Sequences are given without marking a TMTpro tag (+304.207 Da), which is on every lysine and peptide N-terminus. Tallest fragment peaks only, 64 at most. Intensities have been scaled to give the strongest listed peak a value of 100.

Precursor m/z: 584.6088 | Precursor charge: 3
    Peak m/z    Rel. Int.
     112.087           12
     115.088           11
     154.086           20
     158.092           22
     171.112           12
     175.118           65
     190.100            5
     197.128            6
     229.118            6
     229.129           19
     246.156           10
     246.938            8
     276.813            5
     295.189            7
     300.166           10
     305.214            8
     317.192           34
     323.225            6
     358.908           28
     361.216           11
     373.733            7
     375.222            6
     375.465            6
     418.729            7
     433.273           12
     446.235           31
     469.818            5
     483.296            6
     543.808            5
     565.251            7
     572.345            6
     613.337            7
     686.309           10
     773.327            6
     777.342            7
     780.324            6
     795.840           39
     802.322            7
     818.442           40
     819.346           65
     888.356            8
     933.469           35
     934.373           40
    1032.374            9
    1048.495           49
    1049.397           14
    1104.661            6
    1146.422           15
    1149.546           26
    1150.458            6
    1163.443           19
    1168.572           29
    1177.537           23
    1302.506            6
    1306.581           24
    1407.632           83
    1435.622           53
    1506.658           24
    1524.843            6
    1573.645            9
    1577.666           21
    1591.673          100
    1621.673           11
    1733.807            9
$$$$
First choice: QRNDDDEEEAAR (0.99)
Calculated mass: 1750.8043 Da
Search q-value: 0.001
From protein: Caldesmon 1 (Cald1, E9QA15)
Protein's organism: Mus musculus
Cleavage: one end was not made by the enzyme
Order taken from the database: none
Identified fragments:
ion	m/z
imm R-NH3	112.087
y1-NH3	158.092
y1	175.118
y2-NH3	229.129
y2	246.156
b2(2+)	295.189
y3-NH3	300.166
cleaved tag	305.214
y3	317.192
b1	433.273
y4	446.235
b2-NH3	572.345
y6-H2O	686.309
y7-NH3	802.322
b4	818.442
y7	819.346
b5	933.469
y8	934.373
y9-NH3	1032.374
b6	1048.495
y9	1049.397
y10-NH3	1146.422
a7	1149.546
y10	1163.443
b7	1177.537
y11-NH3	1302.506
b8	1306.581
a9	1407.632
b9	1435.622
b10	1506.658

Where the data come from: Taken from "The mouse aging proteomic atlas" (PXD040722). This one is from Mus musculus. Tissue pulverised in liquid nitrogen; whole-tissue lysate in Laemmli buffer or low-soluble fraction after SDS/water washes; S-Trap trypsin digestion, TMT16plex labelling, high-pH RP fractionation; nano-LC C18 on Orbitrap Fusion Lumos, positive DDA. Sample details: strain: C57BL/6J; genotype: wild type; mixed in run: ages 6, 15, 24 and 30 months. Digested with trypsin. Which instrument? Orbitrap Fusion Lumos.